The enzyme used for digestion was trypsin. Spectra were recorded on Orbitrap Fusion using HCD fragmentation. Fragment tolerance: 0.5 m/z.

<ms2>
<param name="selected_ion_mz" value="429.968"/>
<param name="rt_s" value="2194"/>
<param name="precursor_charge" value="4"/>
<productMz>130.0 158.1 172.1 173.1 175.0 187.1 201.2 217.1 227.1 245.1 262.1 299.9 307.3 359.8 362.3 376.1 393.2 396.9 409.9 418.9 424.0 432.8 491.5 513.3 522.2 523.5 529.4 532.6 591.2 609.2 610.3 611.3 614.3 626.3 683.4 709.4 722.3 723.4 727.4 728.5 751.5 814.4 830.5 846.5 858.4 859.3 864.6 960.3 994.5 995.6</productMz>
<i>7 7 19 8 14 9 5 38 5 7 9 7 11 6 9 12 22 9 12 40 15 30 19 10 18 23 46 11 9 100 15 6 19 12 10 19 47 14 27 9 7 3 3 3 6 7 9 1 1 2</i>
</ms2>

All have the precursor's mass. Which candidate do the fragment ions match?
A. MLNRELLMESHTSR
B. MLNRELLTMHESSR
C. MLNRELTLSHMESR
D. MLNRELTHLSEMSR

Which one? D, MLNRELTHLSEMSR. Match counts for b and y ions: 9 for A, 8 for B, 10 for C and 14 for D.

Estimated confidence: 0.99
Peak identities: 158.1 (y1-NH3); 175.0 (y1); 217.1 (a2); 227.1 (b2-H2O); 262.1 (y2); 376.1 (y3-NH3); 393.2 (y3); 491.5 (y12+++); 522.2 (y4); 529.4 (y13+++); 591.2 (y5-H2O); 609.2 (y5); 610.3 (y5 isotope); 626.3 (b5-H2O); 722.3 (y6); 723.4 (y6 isotope); 858.4 (b7); 859.3 (y7); 960.3 (y8); 995.6 (b8)